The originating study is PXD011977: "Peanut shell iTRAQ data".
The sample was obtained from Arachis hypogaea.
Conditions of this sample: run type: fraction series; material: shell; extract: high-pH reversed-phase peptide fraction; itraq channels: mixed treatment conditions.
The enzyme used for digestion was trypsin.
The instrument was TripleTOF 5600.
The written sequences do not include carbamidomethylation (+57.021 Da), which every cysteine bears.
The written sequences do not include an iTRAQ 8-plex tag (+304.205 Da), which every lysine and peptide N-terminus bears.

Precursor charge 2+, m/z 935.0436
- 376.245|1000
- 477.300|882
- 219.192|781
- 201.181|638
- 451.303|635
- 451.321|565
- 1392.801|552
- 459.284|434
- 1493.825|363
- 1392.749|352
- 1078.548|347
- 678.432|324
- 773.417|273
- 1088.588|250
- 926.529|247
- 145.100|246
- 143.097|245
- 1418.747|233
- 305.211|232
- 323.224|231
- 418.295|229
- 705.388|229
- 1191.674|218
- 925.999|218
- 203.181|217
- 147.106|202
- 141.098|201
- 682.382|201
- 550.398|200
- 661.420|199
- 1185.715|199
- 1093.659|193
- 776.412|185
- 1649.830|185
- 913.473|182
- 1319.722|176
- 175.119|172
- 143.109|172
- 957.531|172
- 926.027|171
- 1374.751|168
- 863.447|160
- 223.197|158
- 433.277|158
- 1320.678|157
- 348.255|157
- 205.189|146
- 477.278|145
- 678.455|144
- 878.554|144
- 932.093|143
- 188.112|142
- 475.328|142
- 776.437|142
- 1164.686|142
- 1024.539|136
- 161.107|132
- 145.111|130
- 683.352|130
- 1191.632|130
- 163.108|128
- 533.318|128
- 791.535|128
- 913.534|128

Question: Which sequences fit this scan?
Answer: ATPMASQSIQVK (99%)

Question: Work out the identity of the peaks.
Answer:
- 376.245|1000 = b1
- 477.300|882 = b2
- 219.192|781 = unknown
- 201.181|638 = unknown
- 451.303|635 = unknown
- 451.321|565 = y1
- 1392.801|552 = y10
- 459.284|434 = b2-H2O
- 1493.825|363 = y11
- 1392.749|352 = unknown
- 1078.548|347 = b8
- 678.432|324 = unknown
- 773.417|273 = unknown
- 1088.588|250 = unknown
- 926.529|247 = precursor-NH3++
- 145.100|246 = unknown
- 143.097|245 = unknown
- 1418.747|233 = b11
- 305.211|232 = tag ion
- 323.224|231 = unknown
- 418.295|229 = unknown
- 705.388|229 = b4
- 1191.674|218 = unknown
- 925.999|218 = unknown
- 203.181|217 = unknown
- 147.106|202 = unknown
- 141.098|201 = unknown
- 682.382|201 = unknown
- 550.398|200 = unknown
- 661.420|199 = y3-NH3
- 1185.715|199 = unknown
- 1093.659|193 = y7
- 776.412|185 = unknown
- 1649.830|185 = unknown
- 913.473|182 = unknown
- 1319.722|176 = unknown
- 175.119|172 = unknown
- 143.109|172 = unknown
- 957.531|172 = unknown
- 926.027|171 = precursor-H2O++
- 1374.751|168 = y10-H2O
- 863.447|160 = b6
- 223.197|158 = unknown
- 433.277|158 = unknown
- 1320.678|157 = unknown
- 348.255|157 = a1
- 205.189|146 = unknown
- 477.278|145 = unknown
- 678.455|144 = y3
- 878.554|144 = y5
- 932.093|143 = unknown
- 188.112|142 = unknown
- 475.328|142 = unknown
- 776.437|142 = b5
- 1164.686|142 = y8
- 1024.539|136 = unknown
- 161.107|132 = unknown
- 145.111|130 = unknown
- 683.352|130 = unknown
- 1191.632|130 = b9
- 163.108|128 = unknown
- 533.318|128 = unknown
- 791.535|128 = y4
- 913.534|128 = unknown

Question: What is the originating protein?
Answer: Pyruvate kinase (Ahy_B05g078538, A0A444Z7B2), residues 555 to 566.

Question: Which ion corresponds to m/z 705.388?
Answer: The annotation at m/z 705.388 is b4, which stands for the first 4 residues (ATPM), charge 1+.

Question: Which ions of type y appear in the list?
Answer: y1, y3, y4, y5, y7, y8, y10 and y11.

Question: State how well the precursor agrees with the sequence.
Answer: +4.0 ppm, based on a calculated m/z of 935.0398.